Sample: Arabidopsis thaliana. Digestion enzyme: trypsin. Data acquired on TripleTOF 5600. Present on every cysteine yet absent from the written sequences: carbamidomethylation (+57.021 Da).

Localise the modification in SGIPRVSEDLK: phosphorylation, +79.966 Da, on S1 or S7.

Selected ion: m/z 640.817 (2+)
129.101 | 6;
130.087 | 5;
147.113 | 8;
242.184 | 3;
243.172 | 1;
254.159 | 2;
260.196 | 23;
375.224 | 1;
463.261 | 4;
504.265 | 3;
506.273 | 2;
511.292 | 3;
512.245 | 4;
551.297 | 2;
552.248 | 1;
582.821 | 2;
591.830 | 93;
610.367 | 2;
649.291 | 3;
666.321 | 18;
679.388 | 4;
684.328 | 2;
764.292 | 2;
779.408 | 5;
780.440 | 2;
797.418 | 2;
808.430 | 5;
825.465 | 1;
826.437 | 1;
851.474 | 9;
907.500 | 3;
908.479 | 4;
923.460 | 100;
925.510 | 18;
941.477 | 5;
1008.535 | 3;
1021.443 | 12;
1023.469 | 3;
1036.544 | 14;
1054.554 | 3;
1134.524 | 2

Checked against b5 at 511.292, y8++ at 512.245 and y8 at 1023.469: S7 fits, no fit for S1. SGIPRVS[Phospho]EDLK, with S7 as the site.

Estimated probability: 99%
Matched peaks: 923.460 -> b9-H3PO4, 591.830 -> precursor-H3PO4++, 260.196 -> y2, 925.510 -> y8-H3PO4, 1036.544 -> b10-H3PO4, 1021.443 -> b9, 147.113 -> y1, 129.101 -> y1-H2O, 130.087 -> y1-NH3, 808.430 -> b8-H3PO4, 463.261 -> y8-H3PO4++, 679.388 -> b7-H3PO4, 512.245 -> y8++, 242.184 -> y2-H2O, 1023.469 -> y8, 504.265 -> y4, 511.292 -> b5, 1134.524 -> b10, 254.159 -> internal PR, 610.367 -> b6, 764.292 -> internal PRVS[Phospho]ED, 375.224 -> y3, 243.172 -> y2-NH3